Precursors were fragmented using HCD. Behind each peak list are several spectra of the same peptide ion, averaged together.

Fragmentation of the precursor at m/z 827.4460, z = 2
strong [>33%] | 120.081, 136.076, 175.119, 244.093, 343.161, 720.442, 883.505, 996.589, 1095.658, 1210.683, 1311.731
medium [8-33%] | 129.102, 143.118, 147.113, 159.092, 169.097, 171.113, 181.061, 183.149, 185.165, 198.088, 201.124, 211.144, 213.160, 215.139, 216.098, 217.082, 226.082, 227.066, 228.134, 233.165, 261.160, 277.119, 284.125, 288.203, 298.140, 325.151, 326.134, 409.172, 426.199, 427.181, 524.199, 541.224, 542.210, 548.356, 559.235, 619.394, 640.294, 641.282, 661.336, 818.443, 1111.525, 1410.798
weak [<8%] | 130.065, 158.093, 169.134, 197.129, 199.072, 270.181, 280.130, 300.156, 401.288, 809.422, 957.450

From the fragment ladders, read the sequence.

The precursor is at m/z 827.4460, its charge is 2+, and its neutral mass is 1652.877 Da.

y-ion ladder, read starting at the C-terminus, from H2O plus a proton (19.018):
y1 175.119: +156.101 = R
y2 288.203: +113.084 = L/I
y3 401.288: +113.085 = L/I
y4 548.356: +147.068 = F
y5 619.394: +71.038 = A
y6 720.442: +101.048 = T
y7 883.505: +163.063 = Y
y8 996.589: +113.084 = L/I
y9 1095.658: +99.069 = V
y10 1210.683: +115.025 = D
y11 1311.731: +101.048 = T
y12 1410.798: +99.067 = V
Last y -> MH+ (whole peptide): 243.09 = a gap, perhaps D + Q, or E + N, or G + W

Reading the b ions from the N-terminus, with a proton (1.007) as the start:
b2 244.093: +243.086 = a gap, perhaps D + Q, or E + N, or G + W
b3 343.161: +99.068 = V
b5 559.235: +216.074 = a gap, perhaps C + L/I, or D + T, or E + S

Combined: <243.086>VTDVLYTAFLLR. These steps give only the mass of each gap. Mass does not tell L from I, so L stands for either.

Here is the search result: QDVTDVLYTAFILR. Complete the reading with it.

243.086 = QD (calculated 243.086)
Its calculated mass is 1652.877 Da, and the precursor gives 1652.877.

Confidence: almost certain, 99%
Peak annotations: y1 (175.12), y2 (288.20), y3 (401.29), y4 (548.36), y5 (619.39), y6 (720.44), y7 (883.51), y8 (996.59), y9 (1095.66), y10 (1210.68), y11 (1311.73), y12 (1410.80), b2 (244.09), b3 (343.16), b5 (559.24), y1-NH3 (158.09), b2-H2O (226.08), b2-NH3 (227.07), b3-H2O (325.15), b3-NH3 (326.13), b4-H2O (426.20), b4-NH3 (427.18), b5-H2O (541.22), b5-NH3 (542.21), b6-H2O (640.29), b6-NH3 (641.28), a2 (216.10), precursor-H2O++ (818.44), VL-CO internal (185.17), TD-H2O internal (199.07), VT internal (201.12), VL internal (213.16), TD internal (217.08), FI-CO internal (233.17), FI internal (261.16), imm(F) (120.08), imm(Y) (136.08)